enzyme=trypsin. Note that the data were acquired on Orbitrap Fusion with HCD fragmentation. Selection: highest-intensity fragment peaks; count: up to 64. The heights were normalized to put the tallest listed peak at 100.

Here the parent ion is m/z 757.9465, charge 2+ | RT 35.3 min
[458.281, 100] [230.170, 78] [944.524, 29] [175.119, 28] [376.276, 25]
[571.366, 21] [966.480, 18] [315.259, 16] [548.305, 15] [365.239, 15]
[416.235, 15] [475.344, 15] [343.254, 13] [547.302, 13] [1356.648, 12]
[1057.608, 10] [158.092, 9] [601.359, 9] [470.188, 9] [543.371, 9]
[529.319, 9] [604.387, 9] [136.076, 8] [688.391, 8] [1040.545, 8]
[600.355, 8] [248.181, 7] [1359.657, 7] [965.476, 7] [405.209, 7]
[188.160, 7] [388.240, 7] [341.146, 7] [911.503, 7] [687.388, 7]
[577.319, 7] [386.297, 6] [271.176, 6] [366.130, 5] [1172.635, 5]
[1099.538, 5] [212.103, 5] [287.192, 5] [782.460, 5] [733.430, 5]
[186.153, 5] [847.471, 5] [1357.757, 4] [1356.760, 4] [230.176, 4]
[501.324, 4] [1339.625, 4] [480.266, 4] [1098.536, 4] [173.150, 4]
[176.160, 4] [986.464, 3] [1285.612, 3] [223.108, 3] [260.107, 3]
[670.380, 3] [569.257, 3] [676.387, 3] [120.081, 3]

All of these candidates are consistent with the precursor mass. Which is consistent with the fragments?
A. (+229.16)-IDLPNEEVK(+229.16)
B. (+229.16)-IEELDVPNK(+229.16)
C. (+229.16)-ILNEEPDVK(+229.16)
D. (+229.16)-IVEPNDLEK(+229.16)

A - (+229.16)-IDLPNEEVK(+229.16).

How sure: 99%
Annotated peaks: b2 (458.281) | tag ion (230.170) | y6 (944.524) | y1 (376.276) | b3 (571.366) | a1 (315.259) | y2 (475.344) | b1 (343.254) | y7 (1057.608) | internal PNEE (470.188) | a3 (543.371) | y3 (604.387) | b7 (1040.545) | internal PNE (341.146) | b6 (911.503) | y8 (1172.635) | internal PN (212.103) | b5 (782.460) | y4 (733.430) | y5 (847.471) | internal PNEEV (569.257)
Further peaks fit a co-eluting peptide: (+229.16)-GELASYDMQLR, charge 2, m/z 756.39; its peaks: y1 (175.119) | b2 (416.235) | b3 (529.319) | y4 (547.302) | b4 (600.355) | b5 (687.388) | b7 (965.476)